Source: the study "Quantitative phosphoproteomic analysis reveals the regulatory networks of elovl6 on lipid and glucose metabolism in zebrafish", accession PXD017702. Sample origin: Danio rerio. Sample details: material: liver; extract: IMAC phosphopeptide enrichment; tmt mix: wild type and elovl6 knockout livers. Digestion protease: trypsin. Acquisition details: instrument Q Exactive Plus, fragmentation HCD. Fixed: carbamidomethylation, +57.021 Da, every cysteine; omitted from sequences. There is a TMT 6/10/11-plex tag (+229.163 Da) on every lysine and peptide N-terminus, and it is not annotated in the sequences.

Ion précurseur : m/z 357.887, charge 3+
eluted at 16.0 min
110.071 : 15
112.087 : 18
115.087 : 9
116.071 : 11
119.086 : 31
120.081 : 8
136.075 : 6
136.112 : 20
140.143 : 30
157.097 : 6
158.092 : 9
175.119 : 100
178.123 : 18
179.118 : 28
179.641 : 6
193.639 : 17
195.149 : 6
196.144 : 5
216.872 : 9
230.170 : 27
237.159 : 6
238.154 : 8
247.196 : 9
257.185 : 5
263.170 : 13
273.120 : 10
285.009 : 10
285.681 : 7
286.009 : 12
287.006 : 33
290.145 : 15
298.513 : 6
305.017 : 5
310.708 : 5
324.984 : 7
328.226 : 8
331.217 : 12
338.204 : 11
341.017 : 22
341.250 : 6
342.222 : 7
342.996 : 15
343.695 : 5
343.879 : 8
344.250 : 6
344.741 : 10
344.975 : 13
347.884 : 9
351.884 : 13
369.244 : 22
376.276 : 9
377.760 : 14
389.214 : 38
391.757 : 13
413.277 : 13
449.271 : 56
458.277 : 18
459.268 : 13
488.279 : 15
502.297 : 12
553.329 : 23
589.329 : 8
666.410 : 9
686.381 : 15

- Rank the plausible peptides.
  * RPSLVDR [99%]

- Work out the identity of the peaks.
  112.087 imm(R-NH3)
158.092 y1-NH3+
175.119 y1+
193.639 b1++
230.170 intact tag
273.120 y2-NH3+
285.681 b3++
290.145 y2+
342.222 b4++
343.695 y6++
351.884 prec-H2O+++
389.214 y3+
391.757 b5++
449.271 b6++
502.297 y4+
553.329 b3-NH3+
589.329 y5+
666.410 b4-NH3+
686.381 y6+

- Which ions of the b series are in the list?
  b1, b3, b4, b5 and b6.

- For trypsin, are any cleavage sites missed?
  The peptide contains none.

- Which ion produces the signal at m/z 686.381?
  You are looking at y6+ at m/z 686.381, which corresponds to the last 6 residues (PSLVDR), charge 1+.

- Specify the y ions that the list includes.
  y1, y2, y3, y4, y5 and y6.